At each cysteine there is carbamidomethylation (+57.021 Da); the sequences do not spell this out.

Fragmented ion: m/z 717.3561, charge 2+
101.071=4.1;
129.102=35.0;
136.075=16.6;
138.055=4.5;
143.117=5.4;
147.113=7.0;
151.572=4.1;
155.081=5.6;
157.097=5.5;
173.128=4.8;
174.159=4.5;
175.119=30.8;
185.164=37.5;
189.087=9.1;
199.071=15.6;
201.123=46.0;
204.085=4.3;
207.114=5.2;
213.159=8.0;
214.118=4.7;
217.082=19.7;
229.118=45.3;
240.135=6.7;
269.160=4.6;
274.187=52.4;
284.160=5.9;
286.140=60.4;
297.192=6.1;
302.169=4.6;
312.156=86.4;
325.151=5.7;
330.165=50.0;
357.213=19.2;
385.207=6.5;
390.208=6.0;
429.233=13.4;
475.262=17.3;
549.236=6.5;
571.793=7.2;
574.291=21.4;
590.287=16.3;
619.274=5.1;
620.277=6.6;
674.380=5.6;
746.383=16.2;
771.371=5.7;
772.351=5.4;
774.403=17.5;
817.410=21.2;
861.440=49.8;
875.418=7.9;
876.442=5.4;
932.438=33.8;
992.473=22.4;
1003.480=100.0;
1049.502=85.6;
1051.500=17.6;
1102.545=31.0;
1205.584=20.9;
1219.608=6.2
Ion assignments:
ion	m/z
y1	175.119
y2	274.187
y5	574.291
y7	774.403
y8	861.440
y9	992.473
y10	1049.502
y12	1205.584
b2	229.118
b3	286.140
b4	385.207
a2	201.123
a4	357.213
int. GVG	214.118
imm(Q)	101.071
Top hit: VEGVGMSSIQGDVR
Estimated confidence: very strong, 99%
PTMs: none
Formula: C58H100N18O22S
Calculated monoisotopic mass: 1432.6980 Da
Bond coverage: 9 of 13
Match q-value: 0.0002
Neutral mass: 1432.698 Da
Residues the ladder does not order: V1-E2, S8-I9, Q10-D12

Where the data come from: Peptides were produced with trypsin as the protease. Which instrument and fragmentation? Q Exactive HF and HCD.